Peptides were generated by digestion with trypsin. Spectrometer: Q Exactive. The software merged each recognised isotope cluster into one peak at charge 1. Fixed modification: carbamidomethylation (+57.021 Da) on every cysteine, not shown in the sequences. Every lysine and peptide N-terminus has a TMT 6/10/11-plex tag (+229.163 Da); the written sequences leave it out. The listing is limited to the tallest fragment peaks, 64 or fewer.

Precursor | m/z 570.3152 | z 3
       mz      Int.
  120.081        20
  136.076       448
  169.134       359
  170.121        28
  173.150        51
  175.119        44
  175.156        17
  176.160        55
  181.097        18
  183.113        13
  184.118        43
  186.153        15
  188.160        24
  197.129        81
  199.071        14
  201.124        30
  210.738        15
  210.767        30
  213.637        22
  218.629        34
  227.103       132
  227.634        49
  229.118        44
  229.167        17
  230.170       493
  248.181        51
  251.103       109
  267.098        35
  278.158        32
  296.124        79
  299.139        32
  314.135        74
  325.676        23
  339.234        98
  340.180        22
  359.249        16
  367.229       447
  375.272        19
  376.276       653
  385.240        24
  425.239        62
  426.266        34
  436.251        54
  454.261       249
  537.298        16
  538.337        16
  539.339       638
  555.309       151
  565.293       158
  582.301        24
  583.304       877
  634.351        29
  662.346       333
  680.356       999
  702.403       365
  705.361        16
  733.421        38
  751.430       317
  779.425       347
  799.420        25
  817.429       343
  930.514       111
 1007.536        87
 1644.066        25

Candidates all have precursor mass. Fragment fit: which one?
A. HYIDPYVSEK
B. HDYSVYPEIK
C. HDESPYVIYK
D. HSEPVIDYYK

Option D: HSEPVIDYYK.

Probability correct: 99%
Identified fragments: 136.08 [Imm-Y] | 169.13 [PV-CO internal] | 184.12 [b1++] | 197.13 [PV internal] | 201.12 [ID-CO internal] | 218.63 [b2-H2O++] | 227.10 [EP internal] | 227.63 [b2++] | 229.12 [ID internal] | 230.17 [cleaved tag] | 296.12 [SEP-H2O internal] | 314.14 [SEP internal] | 339.23 [a1+] | 359.25 [y1-NH3+] | 367.23 [b1+] | 376.28 [y1+] | 425.24 [PVID internal] | 426.27 [a2+] | 436.25 [b2-H2O+] | 454.26 [b2+] | 539.34 [y2+] | 555.31 [a3+] | 565.29 [b3-H2O+] | 583.30 [b3+] | 662.35 [b4-H2O+] | 680.36 [b4+] | 702.40 [y3+] | 751.43 [a5+] | 779.43 [b5+] | 799.42 [y4-H2O+] | 817.43 [y4+] | 930.51 [y5+] | 1007.54 [b7+]